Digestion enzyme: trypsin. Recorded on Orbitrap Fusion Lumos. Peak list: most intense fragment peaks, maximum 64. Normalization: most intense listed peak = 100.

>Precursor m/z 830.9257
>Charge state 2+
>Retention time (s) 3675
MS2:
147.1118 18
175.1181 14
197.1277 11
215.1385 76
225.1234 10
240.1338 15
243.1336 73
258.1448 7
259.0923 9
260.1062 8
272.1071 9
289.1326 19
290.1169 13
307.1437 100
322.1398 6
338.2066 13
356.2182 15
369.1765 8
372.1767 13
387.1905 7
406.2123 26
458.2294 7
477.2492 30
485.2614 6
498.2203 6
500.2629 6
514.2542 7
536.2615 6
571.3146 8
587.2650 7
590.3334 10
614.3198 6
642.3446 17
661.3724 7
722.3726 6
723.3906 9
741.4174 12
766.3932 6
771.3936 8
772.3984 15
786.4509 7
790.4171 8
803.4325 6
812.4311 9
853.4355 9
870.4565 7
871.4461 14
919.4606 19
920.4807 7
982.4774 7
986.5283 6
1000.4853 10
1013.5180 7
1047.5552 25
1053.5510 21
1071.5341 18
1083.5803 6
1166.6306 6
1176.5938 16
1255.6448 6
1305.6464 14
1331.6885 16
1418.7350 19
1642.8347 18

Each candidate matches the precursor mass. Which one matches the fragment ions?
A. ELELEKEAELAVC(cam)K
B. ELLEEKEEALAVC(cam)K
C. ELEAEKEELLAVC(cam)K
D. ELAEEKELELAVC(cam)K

Answer: B

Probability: 0.99
Interpreted peaks: 147.1118 y1, 215.1385 a2, 225.1234 b2-H2O, 240.1338 internal EK-H2O, 243.1336 b2, 258.1448 internal EK, 259.0923 internal EE, 260.1062 internal VC(cam), 289.1326 y2-H2O, 290.1169 y2-NH3, 307.1437 y2, 338.2066 b3-H2O, 356.2182 b3, 372.1767 internal LEE, 387.1905 y7-NH3 2+, 406.2123 y3, 477.2492 y4, 485.2614 b4, 536.2615 b9 2+, 590.3334 y5, 661.3724 y6, 766.3932 y13 2+, 772.3984 y7-H2O, 790.4171 y7, 853.4355 b7-H2O, 871.4461 b7, 919.4606 y8, 982.4774 b8-H2O, 1000.4853 b8, 1047.5552 y9, 1071.5341 b9, 1176.5938 y10, 1255.6448 b11, 1305.6464 y11, 1418.7350 y12